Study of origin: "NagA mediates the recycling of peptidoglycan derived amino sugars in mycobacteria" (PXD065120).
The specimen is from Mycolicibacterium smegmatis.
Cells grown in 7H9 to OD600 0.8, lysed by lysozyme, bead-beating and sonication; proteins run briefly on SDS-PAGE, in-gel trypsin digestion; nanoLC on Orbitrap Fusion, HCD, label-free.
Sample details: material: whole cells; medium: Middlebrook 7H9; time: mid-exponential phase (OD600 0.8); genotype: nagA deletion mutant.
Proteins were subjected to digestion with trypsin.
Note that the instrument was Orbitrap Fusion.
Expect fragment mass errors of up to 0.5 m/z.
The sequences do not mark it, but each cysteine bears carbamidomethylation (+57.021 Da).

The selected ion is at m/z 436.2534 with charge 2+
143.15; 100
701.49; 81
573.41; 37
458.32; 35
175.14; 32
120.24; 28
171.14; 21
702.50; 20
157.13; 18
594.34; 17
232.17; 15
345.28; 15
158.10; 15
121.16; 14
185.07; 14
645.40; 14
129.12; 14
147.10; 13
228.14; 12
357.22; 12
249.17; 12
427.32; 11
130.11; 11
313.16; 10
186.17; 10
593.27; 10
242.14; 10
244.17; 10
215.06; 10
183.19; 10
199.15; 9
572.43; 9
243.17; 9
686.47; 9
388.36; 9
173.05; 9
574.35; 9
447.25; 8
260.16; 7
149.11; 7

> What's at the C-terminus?
R = arginine.

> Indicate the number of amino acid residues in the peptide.
9 residues in total.

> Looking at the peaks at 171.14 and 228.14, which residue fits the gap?
The spacing comes out at 57.00. That corresponds to glycine (G), residue mass 57.02.

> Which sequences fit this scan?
{"GIGADLIGR": "99%"}

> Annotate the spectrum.
143.15: a2 | 157.13: y1-H2O | 171.14: b2 | 175.14: y1 | 228.14: b3 | 232.17: y2 | 345.28: y3 | 427.32: prec-H2O++ | 458.32: y4 | 573.41: y5 | 574.35: y5 isotope | 701.49: y7 | 702.50: y7 isotope

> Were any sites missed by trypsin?
It has none.

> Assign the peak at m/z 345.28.
The peak at m/z 345.28 comes from y3, that is, the last 3 residues (IGR), charge 1+.

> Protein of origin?
Methionine synthase, vitamin-B12 independent (MSMEG_2359, A0QUW4), residues 42 to 50.

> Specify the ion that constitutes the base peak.
m/z 143.15: a2, the first 2 residues (GI), charge 1+, minus CO.